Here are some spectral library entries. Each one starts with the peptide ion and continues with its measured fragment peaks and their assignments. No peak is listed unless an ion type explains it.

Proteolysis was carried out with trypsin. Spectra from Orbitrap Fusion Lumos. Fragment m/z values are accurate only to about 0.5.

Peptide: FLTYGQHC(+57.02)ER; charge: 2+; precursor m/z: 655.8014
110.06 132 Imm-H
175.03 161 y1
233.19 794 a2
261.10 418 b2
303.94 107 y2
344.12 285 b3-H2O
362.21 203 b3
393.77 208 y6(2+)
464.04 183 y3
475.14 173 y7(2+)
525.72 212 y8(2+)
582.33 120 b5 or y9(2+)
584.12 76 y4-NH3
601.12 592 y4
712.14 153 y5-NH3
729.39 242 y5
786.27 1000 y6
949.22 473 y7
Certainty: 99%

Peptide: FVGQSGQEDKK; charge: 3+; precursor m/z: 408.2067
120.14 1000 Imm-F
147.12 122 y1
219.19 780 a2
247.15 72 b2
275.07 280 y2
326.42 128 y9(3+)
390.18 138 y3
519.29 87 y4 or b5
704.28 216 y6 or b7
791.36 228 y7
Certainty: 99%

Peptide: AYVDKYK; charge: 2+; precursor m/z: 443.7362
129.17 443 y1-H2O
136.13 1000 Imm-Y
147.13 211 y1
207.18 733 a2
235.12 312 b2
292.23 83 y2-H2O
310.23 243 y2
408.17 129 y6(2+)
438.30 158 y3
449.14 80 b4
553.26 284 y4
652.38 485 y5
712.43 70 a6
740.33 74 b6
815.40 55 y6
Certainty: 99%